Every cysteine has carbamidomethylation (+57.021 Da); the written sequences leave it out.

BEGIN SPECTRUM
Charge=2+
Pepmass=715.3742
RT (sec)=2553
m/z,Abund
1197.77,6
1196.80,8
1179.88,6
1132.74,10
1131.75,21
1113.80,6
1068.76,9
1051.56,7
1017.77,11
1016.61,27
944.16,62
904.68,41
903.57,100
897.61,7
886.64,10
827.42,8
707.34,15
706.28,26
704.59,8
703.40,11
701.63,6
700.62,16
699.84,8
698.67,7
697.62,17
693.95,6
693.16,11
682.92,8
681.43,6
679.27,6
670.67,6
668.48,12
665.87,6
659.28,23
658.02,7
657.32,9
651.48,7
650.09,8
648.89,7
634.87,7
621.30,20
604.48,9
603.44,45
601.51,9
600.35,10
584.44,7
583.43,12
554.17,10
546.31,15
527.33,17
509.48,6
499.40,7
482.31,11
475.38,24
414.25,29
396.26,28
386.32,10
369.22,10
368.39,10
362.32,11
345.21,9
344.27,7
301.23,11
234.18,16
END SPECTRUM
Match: IGGADLWNGALQSK
Certainty: confident, 99%
PTMs: none; Molecular formula: C63H100N18O20; Calculated mass: 1428.7361 Da; Protein: Dihydrolipoamide dehydrogenase, putative (Tb03.26J7.650, Q580K3); Position in protein: 46-59; Taxon: Trypanosoma brucei; Measured neutral mass: 1428.734 Da; Order not shown by the fragments: I1-A4, W7-N8, S13-K14
Assignments: y8 903.57 | y6 603.44 | y8 M+1 904.68 | b5 414.25 | b5-H2O 396.26 | y9 1016.61 | parent-H2O^2+ 706.28 | y4 475.38 | y10 1131.75 | b6 527.33 | y2 234.18 | y5 546.31 | y3 362.32 | y9 M+1 1017.77 | a5 386.32 | y10 M+1 1132.74 | y6 M+1 604.48 | y3-NH3 345.21 | b12 1196.80 | b8 827.42 | y13-H2O^2+ 650.09 | a6 499.40 | b11-NH3 1051.56 | y3-H2O 344.27 | b12 M+1 1197.77

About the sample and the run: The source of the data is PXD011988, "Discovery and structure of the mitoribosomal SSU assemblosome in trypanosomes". Species of origin: Trypanosoma brucei brucei TREU927. Experimental condition: strain: TREU927; material: affinity-purified mitoribosomal small subunit assembly intermediate. The proteins had been digested by trypsin. The spectra were recorded on LTQ Orbitrap Elite. MS2 resolution: low (0.5 m/z tolerance).